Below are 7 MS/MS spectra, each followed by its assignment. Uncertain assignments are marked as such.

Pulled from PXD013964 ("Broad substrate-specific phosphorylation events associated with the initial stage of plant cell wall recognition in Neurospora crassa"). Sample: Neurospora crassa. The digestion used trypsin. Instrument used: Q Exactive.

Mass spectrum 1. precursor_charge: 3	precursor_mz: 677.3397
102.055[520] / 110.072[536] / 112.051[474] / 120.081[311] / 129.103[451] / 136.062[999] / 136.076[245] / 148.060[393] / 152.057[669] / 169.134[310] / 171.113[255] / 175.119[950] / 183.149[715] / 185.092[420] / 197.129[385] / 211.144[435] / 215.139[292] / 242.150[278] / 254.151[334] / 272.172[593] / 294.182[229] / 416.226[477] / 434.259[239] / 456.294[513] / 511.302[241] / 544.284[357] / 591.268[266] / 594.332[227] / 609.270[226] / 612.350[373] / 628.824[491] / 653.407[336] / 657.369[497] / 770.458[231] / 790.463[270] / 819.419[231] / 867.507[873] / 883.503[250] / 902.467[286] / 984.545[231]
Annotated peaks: 169.13 a2, 175.12 y1, 197.13 b2, 416.23 y4, 434.26 y8(2+), 544.28 y5, 657.37 y6, 770.46 y7, 867.51 y8
Proposed peptide: VPSPSGAST[Phospho]PTTPLLQGPSR (0.30); alternatively VPS[Phospho]PSGASTPTTPLLQGPSR (0.25); alternatively VPSPSGAS[Phospho]TPTTPLLQGPSR (0.15); alternatively VPSPS[Phospho]GASTPTTPLLQGPSR (0.10)
Observed mass: 2028.997 Da

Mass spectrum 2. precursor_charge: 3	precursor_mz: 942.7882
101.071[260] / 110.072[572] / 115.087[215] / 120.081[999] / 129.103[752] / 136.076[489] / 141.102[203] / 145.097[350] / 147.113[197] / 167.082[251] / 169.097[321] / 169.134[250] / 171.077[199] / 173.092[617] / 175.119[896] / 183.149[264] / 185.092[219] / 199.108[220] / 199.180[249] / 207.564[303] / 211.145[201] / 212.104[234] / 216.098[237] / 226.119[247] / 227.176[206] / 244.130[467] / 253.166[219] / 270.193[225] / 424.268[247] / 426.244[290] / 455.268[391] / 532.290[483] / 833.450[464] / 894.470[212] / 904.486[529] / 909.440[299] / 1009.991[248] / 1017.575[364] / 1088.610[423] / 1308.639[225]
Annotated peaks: 175.12 y1, 253.17 b2-NH3, 270.19 b2, 833.45 y8, 904.49 y9, 1017.58 y10, 1088.61 y11
Proposed peptide: IRPS[Phospho]EATNSASEGTSAVAIASNALSSVR (0.15); alternatively IRPSEATNS[Phospho]ASEGTSAVAIASNALSSVR (0.15); alternatively IRPSEAT[Phospho]NSASEGTSAVAIASNALSSVR (0.10); alternatively IRPSEATNSAS[Phospho]EGTSAVAIASNALSSVR (0.10)
Observed mass: 2825.343 Da

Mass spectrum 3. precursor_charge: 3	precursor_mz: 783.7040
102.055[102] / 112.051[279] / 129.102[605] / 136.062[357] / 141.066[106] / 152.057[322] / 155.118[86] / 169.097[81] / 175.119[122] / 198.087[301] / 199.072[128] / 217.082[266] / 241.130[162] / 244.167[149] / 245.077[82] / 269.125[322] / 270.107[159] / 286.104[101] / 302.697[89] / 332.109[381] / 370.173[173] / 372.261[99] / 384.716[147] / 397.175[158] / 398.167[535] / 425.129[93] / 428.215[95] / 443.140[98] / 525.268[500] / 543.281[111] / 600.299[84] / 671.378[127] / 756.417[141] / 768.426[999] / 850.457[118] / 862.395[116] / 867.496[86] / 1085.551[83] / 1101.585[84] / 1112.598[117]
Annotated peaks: 102.06 immonium E, 129.10 y1-H2O, 198.09 b3-H3PO4, 244.17 y2, 269.13 b4-H3PO4, 372.26 y3, 384.72 y7(2+), 397.18 int PPSD, 398.17 b5-H3PO4, 428.22 int PSDK, 525.27 int PPSDK, 671.38 y6, 768.43 y7, 867.50 y8, 1112.60 y11
Proposed peptide: AGS[Phospho]AEPASANTSISSAVPPSDKPK (0.40); alternatively AGSAEPASANTS[Phospho]ISSAVPPSDKPK (0.25); alternatively AGSAEPAS[Phospho]ANTSISSAVPPSDKPK (0.10); alternatively AGSAEPASANT[Phospho]SISSAVPPSDKPK (0.10)
Species: Neurospora crassa
Observed mass: 2348.090 Da

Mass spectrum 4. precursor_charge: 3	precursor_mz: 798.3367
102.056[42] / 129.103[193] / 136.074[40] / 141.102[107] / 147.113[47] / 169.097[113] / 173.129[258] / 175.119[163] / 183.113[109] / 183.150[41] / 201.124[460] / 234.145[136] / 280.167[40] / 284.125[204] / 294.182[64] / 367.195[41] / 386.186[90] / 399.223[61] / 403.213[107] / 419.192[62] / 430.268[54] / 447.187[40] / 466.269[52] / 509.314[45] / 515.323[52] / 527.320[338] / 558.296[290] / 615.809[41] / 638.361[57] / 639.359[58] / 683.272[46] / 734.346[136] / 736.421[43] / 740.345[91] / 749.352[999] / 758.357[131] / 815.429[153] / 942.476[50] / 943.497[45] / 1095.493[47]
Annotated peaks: 136.07 immonium Y, 175.12 y1
Proposed peptide: TPAVTLPGM[Oxidation]GDDDYY[Phospho]VNPTDR (0.20); alternatively TPAVTLPGM[Oxidation]GDDDY[Phospho]YVNPTDR (0.20); alternatively T[Phospho]PAVTLPGM[Oxidation]GDDDYYVNPTDR (0.10); alternatively TPAVTLPGM[Oxidation]GDDDYYVNPT[Phospho]DR (0.05)
Observed mass: 2391.988 Da

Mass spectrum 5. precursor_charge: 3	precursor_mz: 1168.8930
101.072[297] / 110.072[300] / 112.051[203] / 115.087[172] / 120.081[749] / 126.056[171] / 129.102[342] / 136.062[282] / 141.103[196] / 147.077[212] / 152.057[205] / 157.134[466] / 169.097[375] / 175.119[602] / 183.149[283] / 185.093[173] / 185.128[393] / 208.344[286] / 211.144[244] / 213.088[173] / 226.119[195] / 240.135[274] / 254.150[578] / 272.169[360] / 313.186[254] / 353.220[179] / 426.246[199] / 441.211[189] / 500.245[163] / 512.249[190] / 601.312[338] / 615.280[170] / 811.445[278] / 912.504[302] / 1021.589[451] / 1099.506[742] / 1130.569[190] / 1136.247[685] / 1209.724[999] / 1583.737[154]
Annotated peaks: 101.07 immonium Q, 175.12 y1, 183.15 a2, 211.14 b2, 500.25 int DREV, 912.50 y15(2+), 1099.51 b20-H3PO4(2+), 1136.25 precursor-H3PO4(3+), 1209.72 y10, 1583.74 b15-H3PO4
Proposed peptide: IPT[Phospho]RPLGEGYDSEADDREVDPVIEEQLILR (0.30); alternatively IPTRPLGEGYDS[Phospho]EADDREVDPVIEEQLILR (0.30)
Observed mass: 3503.657 Da

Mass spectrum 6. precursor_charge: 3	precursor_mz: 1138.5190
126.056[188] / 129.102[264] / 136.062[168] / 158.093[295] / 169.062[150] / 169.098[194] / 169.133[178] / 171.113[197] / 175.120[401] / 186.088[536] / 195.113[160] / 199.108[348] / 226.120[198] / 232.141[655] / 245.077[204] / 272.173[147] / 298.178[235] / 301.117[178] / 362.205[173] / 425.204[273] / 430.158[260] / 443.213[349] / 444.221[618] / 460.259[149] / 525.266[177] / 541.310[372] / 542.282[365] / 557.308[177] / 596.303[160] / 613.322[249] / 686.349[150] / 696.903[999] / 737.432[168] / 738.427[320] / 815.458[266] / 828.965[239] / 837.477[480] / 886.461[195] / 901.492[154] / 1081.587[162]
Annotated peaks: 158.09 a2, 169.06 b2-NH3, 175.12 y1, 186.09 b2, 301.12 b3, 430.16 b4, 541.31 y10(2+), 696.90 y13(2+), 737.43 y7, 738.43 y14-H3PO4(2+), 837.48 y16-H3PO4(2+), 886.46 y16(2+)
Proposed peptide: NADEMGDS[Phospho]VSDLSQLPTT[Phospho]PTISTRPGPTPLR (0.30); alternatively NADEMGDSVS[Phospho]DLSQLPTT[Phospho]PTISTRPGPTPLR (0.25); alternatively NADEMGDSVSDLS[Phospho]QLPTT[Phospho]PTISTRPGPTPLR (0.25)
Observed mass: 3412.535 Da

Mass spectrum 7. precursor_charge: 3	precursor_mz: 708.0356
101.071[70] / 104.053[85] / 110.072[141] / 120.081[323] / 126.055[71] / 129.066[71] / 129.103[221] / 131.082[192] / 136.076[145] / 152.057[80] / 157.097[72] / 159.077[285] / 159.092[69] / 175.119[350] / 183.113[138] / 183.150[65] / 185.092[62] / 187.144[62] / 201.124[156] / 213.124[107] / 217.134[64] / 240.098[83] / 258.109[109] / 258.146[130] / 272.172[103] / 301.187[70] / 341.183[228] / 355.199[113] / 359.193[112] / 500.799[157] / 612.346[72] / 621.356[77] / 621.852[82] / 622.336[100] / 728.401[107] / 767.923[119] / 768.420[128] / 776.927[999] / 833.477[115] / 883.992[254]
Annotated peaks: 131.08 a2, 159.08 b2, 175.12 y1, 183.11 int VT-H2O, 201.12 int VT, 258.15 b3, 341.18 b4-H2O, 359.19 b4, 500.80 y9(2+), 728.40 y14-H3PO4(2+), 776.93 y15-H3PO4(2+), 833.48 y16-H3PO4(2+), 883.99 y17-H3PO4(2+)
Proposed peptide: SAVTLPS[Phospho]ALSDRTPLSAISR (0.50); alternatively SAVTLPSALS[Phospho]DRTPLSAISR (0.15); alternatively SAVTLPSALSDRT[Phospho]PLSAISR (0.10); alternatively SAVTLPSALSDRTPLS[Phospho]AISR (0.05)
Species: Neurospora crassa
Observed mass: 2121.085 Da